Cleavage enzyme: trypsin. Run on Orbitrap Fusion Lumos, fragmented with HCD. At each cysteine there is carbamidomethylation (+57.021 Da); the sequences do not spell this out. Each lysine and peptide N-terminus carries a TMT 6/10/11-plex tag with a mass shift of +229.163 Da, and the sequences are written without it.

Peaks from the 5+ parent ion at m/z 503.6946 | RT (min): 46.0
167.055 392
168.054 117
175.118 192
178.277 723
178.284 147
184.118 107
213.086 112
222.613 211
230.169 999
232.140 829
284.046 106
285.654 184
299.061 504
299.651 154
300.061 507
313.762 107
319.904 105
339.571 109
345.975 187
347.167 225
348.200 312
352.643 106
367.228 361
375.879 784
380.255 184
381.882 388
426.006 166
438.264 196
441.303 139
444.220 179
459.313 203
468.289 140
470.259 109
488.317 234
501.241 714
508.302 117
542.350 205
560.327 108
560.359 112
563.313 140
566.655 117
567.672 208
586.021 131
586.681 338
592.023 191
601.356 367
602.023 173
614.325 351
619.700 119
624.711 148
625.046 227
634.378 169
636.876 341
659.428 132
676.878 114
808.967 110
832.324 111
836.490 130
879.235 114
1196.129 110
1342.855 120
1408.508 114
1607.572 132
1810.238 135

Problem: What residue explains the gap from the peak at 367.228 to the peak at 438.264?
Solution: The difference is 71.036, which corresponds to alanine (A), residue mass 71.037.

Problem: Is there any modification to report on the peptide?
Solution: None to report.

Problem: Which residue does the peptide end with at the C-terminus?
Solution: R, that is, arginine.

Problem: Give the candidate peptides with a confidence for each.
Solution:
  HACSKTVTKTVIGPDGR	99%

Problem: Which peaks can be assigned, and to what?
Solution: [(230.169, "intact tag"), (232.140, "y2"), (501.241, "y5"), (381.882, "b6+++"), (601.356, "b10+++"), (367.228, "b1"), (614.325, "y6"), (636.876, "y10++"), (348.200, "b5+++"), (347.167, "y3"), (222.613, "y4++"), (567.672, "b9+++"), (542.350, "int TKT-H2O"), (438.264, "b2"), (175.118, "y1"), (444.220, "y4"), (634.378, "b11+++"), (299.651, "b3++"), (563.313, "b6-H2O++"), (659.428, "int KTVT"), (560.359, "int TKT"), (184.118, "b1++")]

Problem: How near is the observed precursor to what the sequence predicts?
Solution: Using the theoretical m/z of 503.6944, one obtains an error of +0.4 ppm.

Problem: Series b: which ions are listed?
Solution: b1, b2, b3, b5, b6, b9, b10 and b11.

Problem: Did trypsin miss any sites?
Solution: Missed sites: 2, after K5 and K9.